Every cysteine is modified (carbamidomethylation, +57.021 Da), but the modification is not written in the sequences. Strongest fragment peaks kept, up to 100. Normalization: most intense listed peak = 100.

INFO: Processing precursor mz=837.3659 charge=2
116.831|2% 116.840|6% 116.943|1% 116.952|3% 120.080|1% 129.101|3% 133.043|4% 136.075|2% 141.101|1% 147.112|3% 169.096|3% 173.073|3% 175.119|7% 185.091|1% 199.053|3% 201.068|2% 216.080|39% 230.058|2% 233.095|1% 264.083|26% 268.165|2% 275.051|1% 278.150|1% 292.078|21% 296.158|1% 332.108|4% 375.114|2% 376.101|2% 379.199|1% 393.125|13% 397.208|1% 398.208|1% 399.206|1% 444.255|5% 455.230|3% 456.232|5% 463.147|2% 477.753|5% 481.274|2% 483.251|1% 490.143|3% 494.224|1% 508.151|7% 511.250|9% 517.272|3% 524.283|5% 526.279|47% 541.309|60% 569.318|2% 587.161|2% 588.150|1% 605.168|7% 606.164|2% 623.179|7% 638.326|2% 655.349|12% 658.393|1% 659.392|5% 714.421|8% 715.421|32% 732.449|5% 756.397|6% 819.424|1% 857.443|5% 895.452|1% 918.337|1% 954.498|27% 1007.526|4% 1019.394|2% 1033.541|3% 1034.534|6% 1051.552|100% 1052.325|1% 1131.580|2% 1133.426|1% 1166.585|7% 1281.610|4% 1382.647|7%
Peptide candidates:
1) CMTDDPPTTNPPTAR (very strong)
Modifications: only the fixed ones
Formula: C67H108N20O26S2
Calculated monoisotopic mass: 1672.7185 Da
Precursor error: -0.8 ppm
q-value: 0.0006
Source protein: NADH dehydrogenase [ubiquinone] 1 alpha subcomplex subunit 12 (Ndufa12, Q7TMF3)
Position in protein: 92-106
Cleavage: one end was not made by the enzyme
Residues whose order the peaks leave open: C1-M2, P12-A14
Assigned peaks: a1 = 133.043, y1 = 175.119, internal MT = 233.095, a2 = 264.083, internal PPT-18 = 278.150, b2 = 292.078, internal PPT = 296.158, internal TDD = 332.108, b3-18 = 375.114, b3 = 393.125, internal PPTT = 397.208, y4 = 444.255, internal MTDD = 463.147, y9^2+ = 477.753, b4-18 = 490.143, b4 = 508.151, internal PPTTN = 511.250, y10-18^2+ = 517.272, y5-17 = 524.283, y10^2+ = 526.279, y5 = 541.309, b5-18 = 605.168, b5 = 623.179, y6-17 = 638.326, y6 = 655.349, y7 = 756.397, y8 = 857.443, b8 = 918.337, y9 = 954.498, y10-18 = 1033.541, y10-17 = 1034.534, y10 = 1051.552, b10 = 1133.426, y11 = 1166.585, y12 = 1281.610, y13 = 1382.647

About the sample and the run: Species of origin: Mus musculus. Sample details: genotype: wild type. Digestion was done with trypsin. MS/MS on Q Exactive Plus, fragmentation by HCD.